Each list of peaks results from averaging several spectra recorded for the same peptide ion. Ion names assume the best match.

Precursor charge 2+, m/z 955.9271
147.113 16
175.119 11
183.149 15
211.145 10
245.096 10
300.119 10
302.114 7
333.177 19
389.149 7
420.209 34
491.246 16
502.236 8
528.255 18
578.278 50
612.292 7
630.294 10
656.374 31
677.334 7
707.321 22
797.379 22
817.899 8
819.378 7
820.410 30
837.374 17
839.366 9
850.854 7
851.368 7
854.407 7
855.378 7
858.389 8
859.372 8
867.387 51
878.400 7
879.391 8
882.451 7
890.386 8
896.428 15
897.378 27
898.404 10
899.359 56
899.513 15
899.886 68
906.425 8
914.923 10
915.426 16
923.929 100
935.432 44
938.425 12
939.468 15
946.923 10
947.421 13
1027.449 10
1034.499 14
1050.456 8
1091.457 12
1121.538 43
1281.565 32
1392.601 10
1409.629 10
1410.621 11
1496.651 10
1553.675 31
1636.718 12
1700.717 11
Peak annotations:
147.113: y1 +K
333.177: y3 +GE
420.209: y4 +S
491.246: y5 +A
578.278: y6 +S
707.321: y7 +E
820.410: y8 +L
935.432: y9 +D
1034.499: y10 +V
1121.538: y11 +S
1281.565: y12 +C[+57.0215]
1409.629: y13 +Q
1496.651: y14 +S
1553.675: y15 +G
1700.717: y16 +M[+15.9949]
850.854: y16^2+
211.145: b2 +LP
502.236: b5 +M[+15.9949]GS
630.294: b6 +Q
1091.457: b10
1392.601: y13-17
1636.718: y16-64
890.386: y17-18^2+
1027.449: b10-64
183.149: a2
923.929: parent-64^2+
946.923: parent-18^2+
947.421: parent-17^2+
245.096: int. PM[+15.9949]
302.114: int. PM[+15.9949]G
389.149: int. PM[+15.9949]GS
851.368: y16^2+ 13C
1410.621: y13 13C
Proposed peptide: LPM[+15.9949]GSQC[+57.0215]SVDLESASGEK (prob. 99%)
Chemical formula: C76H127N21O32S2
Matched intensity: 56%
Bond coverage: 15 of 17
Protein: Tenascin (Tnc, Q80YX1)
Position in protein: 58-75
Stretches of unproven order: L1-P2, G16-E17

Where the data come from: Origin (species): Mus musculus. Peptide fragmentation: HCD.